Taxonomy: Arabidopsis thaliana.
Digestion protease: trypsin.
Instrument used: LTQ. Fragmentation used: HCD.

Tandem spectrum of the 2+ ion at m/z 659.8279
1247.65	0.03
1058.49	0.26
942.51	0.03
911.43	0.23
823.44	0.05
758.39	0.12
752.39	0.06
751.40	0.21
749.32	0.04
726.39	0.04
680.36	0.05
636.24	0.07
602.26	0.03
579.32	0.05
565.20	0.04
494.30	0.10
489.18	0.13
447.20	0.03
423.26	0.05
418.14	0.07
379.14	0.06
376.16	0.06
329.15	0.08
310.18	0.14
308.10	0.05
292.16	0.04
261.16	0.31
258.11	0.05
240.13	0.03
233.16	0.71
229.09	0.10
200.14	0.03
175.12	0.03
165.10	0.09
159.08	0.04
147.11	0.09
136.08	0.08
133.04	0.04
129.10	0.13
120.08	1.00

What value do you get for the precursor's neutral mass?
1317.641 Da, i.e. (m/z − 1.00728) × 2.

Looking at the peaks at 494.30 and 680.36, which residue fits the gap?
Taking the difference yields 186.06, in agreement with glutamate (E) with carbamidomethylation, residue mass 186.06.

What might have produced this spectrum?
FLFC[Carbamidomethyl]AE[Carbamidomethyl]AIYK
Conf.: 0.90

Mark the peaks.
147.11 y1 | 310.18 y2 | 423.26 y3 | 494.30 y4 | 680.36 y5 | 751.40 y6 | 911.43 y7 | 1058.49 y8 | 261.16 b2 | 129.10 y1-H2O | 292.16 y2-H2O | 233.16 a2 | 258.11 internal AE[Carbamidomethyl] | 308.10 internal FC[Carbamidomethyl] | 329.15 internal AE[Carbamidomethyl]A | 379.14 internal FC[Carbamidomethyl]A | 418.14 internal C[Carbamidomethyl]AE[Carbamidomethyl] | 489.18 internal C[Carbamidomethyl]AE[Carbamidomethyl]A | 565.20 internal FC[Carbamidomethyl]AE[Carbamidomethyl] | 120.08 immonium F | 133.04 immonium C(cam) | 136.08 immonium Y

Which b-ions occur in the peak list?
b2.

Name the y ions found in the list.
y1, y2, y3, y4, y5, y6, y7 and y8.